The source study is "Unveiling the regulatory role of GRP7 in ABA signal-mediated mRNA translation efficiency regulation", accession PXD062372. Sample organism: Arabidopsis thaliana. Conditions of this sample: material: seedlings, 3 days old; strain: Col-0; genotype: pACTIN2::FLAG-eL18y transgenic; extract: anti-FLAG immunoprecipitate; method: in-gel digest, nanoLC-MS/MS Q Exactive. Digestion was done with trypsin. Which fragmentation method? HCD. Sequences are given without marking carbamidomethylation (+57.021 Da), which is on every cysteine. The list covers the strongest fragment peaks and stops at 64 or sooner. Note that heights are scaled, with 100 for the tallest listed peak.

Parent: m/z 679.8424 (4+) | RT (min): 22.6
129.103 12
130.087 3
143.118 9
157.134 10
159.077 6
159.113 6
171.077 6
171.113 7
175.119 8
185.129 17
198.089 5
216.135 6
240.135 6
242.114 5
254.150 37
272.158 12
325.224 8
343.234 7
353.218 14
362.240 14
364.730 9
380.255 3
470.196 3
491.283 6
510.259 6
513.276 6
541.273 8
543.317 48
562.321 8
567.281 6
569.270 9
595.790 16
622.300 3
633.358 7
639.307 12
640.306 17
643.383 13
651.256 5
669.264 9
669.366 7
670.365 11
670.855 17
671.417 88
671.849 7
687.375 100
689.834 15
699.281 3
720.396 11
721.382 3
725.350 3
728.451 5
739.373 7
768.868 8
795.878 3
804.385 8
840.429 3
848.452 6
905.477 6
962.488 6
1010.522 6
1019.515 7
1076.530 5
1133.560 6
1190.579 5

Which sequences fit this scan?
LASVPSGGGGGVAVASATSGGGGGGGASAAESKK
Chance of being right: 99%

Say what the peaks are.
254.150 (b3-H2O); 185.129 (b2); 595.790 (y15 2+); 689.834 (y17 2+); 353.218 (b4-H2O); 362.240 (y3); 129.103 (y1-H2O); 639.307 (y16 2+); 272.158 (b3); 720.396 (y7); 157.134 (a2); 804.385 (y20 2+); 562.321 (y5); 768.868 (y19 2+); 669.366 (b8); 1019.515 (y12); 633.358 (y6); 962.488 (y11); 567.281 (y14 2+); 905.477 (y10); 1010.522 (b13); 491.283 (y4); 1133.560 (y14); 510.259 (y12 2+); 848.452 (y9); 242.114 (internal PSG); 1076.530 (y13); 1190.579 (y15); 725.350 (y18 2+); 840.429 (b11); 130.087 (y1-NH3); 795.878 (y20-NH3 2+)

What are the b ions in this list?
b2, b3, b8, b11 and b13.

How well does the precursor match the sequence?
Error in ppm: -0.7 (calculated m/z 679.8429).

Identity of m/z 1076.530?
The ion at m/z 1076.530 is y13, corresponding to the last 13 residues (GGGGGASAAESKK), charge 1+.

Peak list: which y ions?
y3, y4, y5, y6, y7, y9, y10, y11, y12, y13, y14, y15, y16, y17, y18, y19 and y20.